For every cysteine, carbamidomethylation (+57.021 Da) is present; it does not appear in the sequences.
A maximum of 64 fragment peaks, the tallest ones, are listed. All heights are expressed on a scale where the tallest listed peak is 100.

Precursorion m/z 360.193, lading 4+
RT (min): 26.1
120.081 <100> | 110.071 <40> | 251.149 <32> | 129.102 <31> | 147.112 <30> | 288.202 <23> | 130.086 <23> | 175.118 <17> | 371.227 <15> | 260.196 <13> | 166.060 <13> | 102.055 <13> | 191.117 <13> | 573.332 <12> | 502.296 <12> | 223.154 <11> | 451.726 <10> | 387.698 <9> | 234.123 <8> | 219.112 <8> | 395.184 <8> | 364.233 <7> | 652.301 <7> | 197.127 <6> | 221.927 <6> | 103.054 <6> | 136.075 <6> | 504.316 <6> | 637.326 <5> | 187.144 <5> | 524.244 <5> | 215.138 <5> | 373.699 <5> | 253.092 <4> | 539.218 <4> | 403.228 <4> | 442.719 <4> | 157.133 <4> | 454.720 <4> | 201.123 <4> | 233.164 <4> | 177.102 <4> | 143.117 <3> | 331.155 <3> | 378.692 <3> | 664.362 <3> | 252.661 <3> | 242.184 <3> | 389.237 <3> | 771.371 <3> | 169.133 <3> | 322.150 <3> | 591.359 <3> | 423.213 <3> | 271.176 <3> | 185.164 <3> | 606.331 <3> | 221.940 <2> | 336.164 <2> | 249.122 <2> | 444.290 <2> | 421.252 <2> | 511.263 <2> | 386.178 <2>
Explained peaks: imm(E) 102.06 | imm(H) 110.07 | imm(F) 120.08 | y1-18 129.10 | y1-17 130.09 | y1 147.11 | a2 223.15 | y2-18 242.18 | b2 251.15 | internal DH 253.09 | y2 260.20 | b3 364.23 | y3-18 371.23 | b7-18^2+ 378.69 | b7^2+ 387.70 | y3 389.24 | b8^2+ 423.21 | b9-18^2+ 442.72 | b9^2+ 451.73 | b6 637.33 | y6 664.36
Possible peptides:
1. IHIASDHAGFELK [medium]
2. IHIGTDHAGFELK [very low]
The fragments do not clearly separate these candidates.
Observed mass: 1436.743 Da

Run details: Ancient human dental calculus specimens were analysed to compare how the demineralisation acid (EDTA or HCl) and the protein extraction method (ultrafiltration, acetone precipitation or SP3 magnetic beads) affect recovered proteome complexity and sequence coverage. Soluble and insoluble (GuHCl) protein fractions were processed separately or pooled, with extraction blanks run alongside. Sample conditions: organism: Homo sapiens; material: ancient dental calculus; protein fraction: insoluble (GuHCl). Peptides were produced with trypsin as the protease.